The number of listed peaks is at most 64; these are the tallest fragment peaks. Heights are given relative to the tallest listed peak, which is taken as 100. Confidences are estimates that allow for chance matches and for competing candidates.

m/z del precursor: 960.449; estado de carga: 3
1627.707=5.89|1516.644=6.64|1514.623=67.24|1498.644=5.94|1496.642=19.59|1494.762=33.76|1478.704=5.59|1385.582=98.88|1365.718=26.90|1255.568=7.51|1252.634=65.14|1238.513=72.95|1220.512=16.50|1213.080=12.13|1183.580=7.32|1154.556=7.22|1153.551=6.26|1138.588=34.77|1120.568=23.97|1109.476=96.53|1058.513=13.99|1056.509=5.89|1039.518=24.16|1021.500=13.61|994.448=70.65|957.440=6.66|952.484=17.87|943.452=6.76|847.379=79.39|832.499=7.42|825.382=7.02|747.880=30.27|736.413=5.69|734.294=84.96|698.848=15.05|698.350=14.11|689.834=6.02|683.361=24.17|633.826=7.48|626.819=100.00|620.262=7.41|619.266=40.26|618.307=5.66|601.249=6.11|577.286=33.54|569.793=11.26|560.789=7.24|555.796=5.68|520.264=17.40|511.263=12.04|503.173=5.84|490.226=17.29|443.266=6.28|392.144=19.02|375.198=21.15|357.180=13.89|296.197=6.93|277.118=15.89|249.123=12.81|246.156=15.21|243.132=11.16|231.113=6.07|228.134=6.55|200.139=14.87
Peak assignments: 626.819 b12²⁺; 1385.582 y11; 1109.476 y9; 734.294 y6; 847.379 y7; 1238.513 y10; 994.448 y8; 1514.623 y12; 1252.634 b12; 619.266 y5; 1138.588 b11; 1494.762 b14; 747.880 b14²⁺; 1365.718 b13; 683.361 b13²⁺; 1039.518 b10; 1120.568 b11-H2O; 375.198 y3; 392.144 internal-FED; 952.484 b9; 520.264 b10²⁺; 490.226 y4; 1220.512 y10-H2O; 277.118 internal-EF; 246.156 y2; 200.139 internal-NI-CO; 357.180 internal-NIE; 1021.500 b10-H2O; 249.123 internal-EF-CO; 511.263 b10-H2O²⁺; 569.793 b11²⁺; 243.132 internal-IE; 560.789 b11-H2O²⁺; 296.197 b3; 943.452 b17²⁺; 228.134 internal-NI; 443.266 b4; 601.249 y5-H2O; 1627.707 y13; 736.413 b7; 618.307 b12-NH3²⁺
Peptide matches:
* VPVFVGHSESVNIEFEDFLDEDEAR 99%
Mods: none
Chemical formula: C128H187N31O45
Explained intensity: 85%
Bonds covered: 18 of 24
Species: Paracoccus denitrificans
Measured neutral mass: 2878.325 Da
Order not shown by the fragments: V1-V3, V5-H7, S8-E9, A24-R25

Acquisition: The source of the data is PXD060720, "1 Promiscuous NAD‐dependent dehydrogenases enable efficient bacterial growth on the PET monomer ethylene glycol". Sample from Paracoccus denitrificans SD1. Experimental condition: material: cells. Proteolytic enzyme: trypsin. Fragmentation was carried out by HCD, with Orbitrap Exploris 480 as the instrument.